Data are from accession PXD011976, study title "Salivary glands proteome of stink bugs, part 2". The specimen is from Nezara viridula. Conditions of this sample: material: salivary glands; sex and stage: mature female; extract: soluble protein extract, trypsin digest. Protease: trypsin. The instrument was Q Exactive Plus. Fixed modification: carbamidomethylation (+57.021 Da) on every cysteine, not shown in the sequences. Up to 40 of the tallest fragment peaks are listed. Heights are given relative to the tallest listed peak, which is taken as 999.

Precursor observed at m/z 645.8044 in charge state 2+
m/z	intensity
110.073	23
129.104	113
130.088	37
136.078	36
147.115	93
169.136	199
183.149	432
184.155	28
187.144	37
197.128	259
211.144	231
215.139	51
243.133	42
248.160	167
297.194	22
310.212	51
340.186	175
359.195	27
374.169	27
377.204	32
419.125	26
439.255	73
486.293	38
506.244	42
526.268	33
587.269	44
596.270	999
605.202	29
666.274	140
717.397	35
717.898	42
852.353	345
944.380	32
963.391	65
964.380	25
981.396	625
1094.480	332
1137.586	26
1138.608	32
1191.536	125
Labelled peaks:
- y1 +K, 147.12
- y2 +T, 248.16
- y3 +E, 377.20
- y4 +E, 506.24
- y5 +C, 666.27
- y6 +W, 852.35
- y7 +E, 981.40
- y8 +I, 1094.48
- y9 +P, 1191.54
- y9++, 596.27
- b2 +VP, 197.13
- b3 +I, 310.21
- b4 +E, 439.26
- y1-NH3, 130.09
- y3-H2O, 359.20
- y7-H2O, 963.39
- y9-H2O++, 587.27
- a2, 169.14
- int(PI-CO), 183.15
- int(PI), 211.14
- int(IE-CO), 215.14
- int(IE), 243.13
- int(PIE), 340.19
- int(CEE), 419.13
- int(PIEW), 526.27
- int(EWCE), 605.20
Peptide: VPIEWCEETK (prob. 0.99)
PTMs: only the fixed ones; Monoisotopic mass: 1289.5962 Da; Precursor mass error: -1.5 ppm; Share of listed intensity explained: 90%; Protein: Prolyl-tRNA synthetase (NEZAVI_LOCUS3256, A0A9P0H018); Taxon: Nezara viridula